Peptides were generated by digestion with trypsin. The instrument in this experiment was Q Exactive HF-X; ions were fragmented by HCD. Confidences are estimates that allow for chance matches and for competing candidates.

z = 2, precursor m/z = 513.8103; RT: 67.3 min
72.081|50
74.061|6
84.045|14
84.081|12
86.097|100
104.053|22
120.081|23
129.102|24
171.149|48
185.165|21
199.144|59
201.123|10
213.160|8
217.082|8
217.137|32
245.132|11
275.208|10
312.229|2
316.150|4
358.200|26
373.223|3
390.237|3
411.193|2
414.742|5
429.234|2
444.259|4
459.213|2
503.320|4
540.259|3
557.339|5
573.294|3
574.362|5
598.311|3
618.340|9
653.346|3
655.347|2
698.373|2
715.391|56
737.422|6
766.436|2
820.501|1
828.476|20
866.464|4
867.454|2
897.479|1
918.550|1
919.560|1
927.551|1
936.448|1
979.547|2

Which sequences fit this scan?
VVLPCNLLR (very likely, 95%)

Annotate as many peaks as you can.
- imm L/I, 86.10
- b2, 199.14
- y6, 715.39
- imm V, 72.08
- a2, 171.15
- y6 2+, 358.20
- int(VL-CO), 185.17
- y7, 828.48
- y5, 618.34
- int(VL), 213.16
- y7 2+, 414.74
- b3, 312.23
- y6-NH3, 698.37
- y8, 927.55

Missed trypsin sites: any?
None.

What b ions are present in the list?
b2 and b3.

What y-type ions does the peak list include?
y5, y6, y7 and y8.